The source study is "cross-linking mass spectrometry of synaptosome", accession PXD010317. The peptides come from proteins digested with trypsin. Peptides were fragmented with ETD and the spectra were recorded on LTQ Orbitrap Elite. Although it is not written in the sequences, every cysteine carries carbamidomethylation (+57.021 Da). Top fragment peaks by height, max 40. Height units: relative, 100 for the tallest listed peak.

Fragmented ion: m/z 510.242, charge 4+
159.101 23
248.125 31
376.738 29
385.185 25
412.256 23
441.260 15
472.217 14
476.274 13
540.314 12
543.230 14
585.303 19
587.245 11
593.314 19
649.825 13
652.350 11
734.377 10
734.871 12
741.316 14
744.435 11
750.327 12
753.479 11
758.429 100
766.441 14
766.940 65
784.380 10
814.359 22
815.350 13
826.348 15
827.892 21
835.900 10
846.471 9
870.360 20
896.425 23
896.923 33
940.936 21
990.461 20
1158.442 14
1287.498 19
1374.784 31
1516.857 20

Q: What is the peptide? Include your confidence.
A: ETHSDGPEQCELVQRPR (confidence 0.99)

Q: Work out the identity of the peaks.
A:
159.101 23 z1
248.125 31 c2
376.738 29 z6^2
385.185 25 c3
412.256 23 z3
441.260 15 z7^2
472.217 14 c4
476.274 13 unknown
540.314 12 z4
543.230 14 unknown
585.303 19 z9^2
587.245 11 c5
593.314 19 unknown
649.825 13 z10^2
652.350 11 unknown
734.377 10 unknown
734.871 12 unknown
741.316 14 c7
744.435 11 unknown
750.327 12 c13^2
753.479 11 z6+H
758.429 100 unknown
766.441 14 unknown
766.940 65 unknown
784.380 10 z13^2
814.359 22 c14^2
815.350 13 unknown
826.348 15 unknown
827.892 21 z14^2
835.900 10 unknown
846.471 9 unknown
870.360 20 c8
896.425 23 z15^2
896.923 33 z15^2 iso1
940.936 21 c16^2
990.461 20 unknown
1158.442 14 c10
1287.498 19 c11
1374.784 31 unknown
1516.857 20 unknown

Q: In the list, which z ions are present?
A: z1, z3, z4, z6, z7, z9, z10, z13, z14 and z15.

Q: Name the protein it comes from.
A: Voltage-dependent calcium channel subunit alpha-2/delta-2 (Cacna2d2, Q6PHS9), residues 1077 to 1093.

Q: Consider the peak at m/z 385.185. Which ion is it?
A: m/z: 385.185 | Ion: c3 | Description: the first 3 residues (ETH), charge 1+

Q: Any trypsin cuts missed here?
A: None were missed.